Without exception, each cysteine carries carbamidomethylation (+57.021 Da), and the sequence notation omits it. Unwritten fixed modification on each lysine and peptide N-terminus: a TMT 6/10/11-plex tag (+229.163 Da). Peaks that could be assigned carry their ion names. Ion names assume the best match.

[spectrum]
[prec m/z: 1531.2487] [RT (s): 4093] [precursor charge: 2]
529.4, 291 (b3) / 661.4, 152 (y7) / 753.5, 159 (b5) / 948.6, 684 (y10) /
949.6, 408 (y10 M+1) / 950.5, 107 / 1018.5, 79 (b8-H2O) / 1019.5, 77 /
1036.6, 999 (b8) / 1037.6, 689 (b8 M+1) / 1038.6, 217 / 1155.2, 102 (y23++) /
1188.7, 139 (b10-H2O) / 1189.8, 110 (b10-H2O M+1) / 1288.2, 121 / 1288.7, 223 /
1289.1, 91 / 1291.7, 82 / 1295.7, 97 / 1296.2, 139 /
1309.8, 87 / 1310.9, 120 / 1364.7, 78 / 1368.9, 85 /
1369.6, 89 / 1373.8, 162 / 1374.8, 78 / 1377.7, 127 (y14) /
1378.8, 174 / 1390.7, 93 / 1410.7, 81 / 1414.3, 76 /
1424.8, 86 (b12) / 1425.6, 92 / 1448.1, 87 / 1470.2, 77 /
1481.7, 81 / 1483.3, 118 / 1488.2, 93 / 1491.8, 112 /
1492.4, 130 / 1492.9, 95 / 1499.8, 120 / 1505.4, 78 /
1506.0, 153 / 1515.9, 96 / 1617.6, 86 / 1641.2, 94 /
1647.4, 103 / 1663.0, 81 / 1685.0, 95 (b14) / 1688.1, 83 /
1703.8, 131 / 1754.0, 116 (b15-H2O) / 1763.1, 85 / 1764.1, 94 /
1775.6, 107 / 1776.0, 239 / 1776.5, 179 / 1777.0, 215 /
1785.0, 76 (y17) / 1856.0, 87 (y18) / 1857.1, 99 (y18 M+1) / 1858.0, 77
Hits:
#1 SPDSHPADGIAFFISNIDSSIPSGSTGR | 0.90
Chemical formula: C130[13C]4H206N35[15N]O46 | Monoisotopic mass: 3060.4991 Da | Mass error: -5.3 ppm | Share of listed intensity explained: 46% | Backbone bonds with an ion: 9 of 27 | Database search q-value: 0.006 | Order not shown by the fragments: S1-D3, S4-H5, P6-D8, G9-I10, F13-I14, S15-D18, S19-I21, P22-R28

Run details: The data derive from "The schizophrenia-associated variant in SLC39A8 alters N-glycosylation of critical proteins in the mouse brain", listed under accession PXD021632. Recorded for this sample: organism: Mus musculus; material: cerebral cortex; time: adult; extract: N-glycopeptides (HILIC and multi-lectin enrichment, PNGase F deglycosylated); fraction: 12. Digest: trypsin. Instrument and fragmentation method: Orbitrap Fusion Lumos, CID. MS2 resolution: low (0.5 m/z tolerance).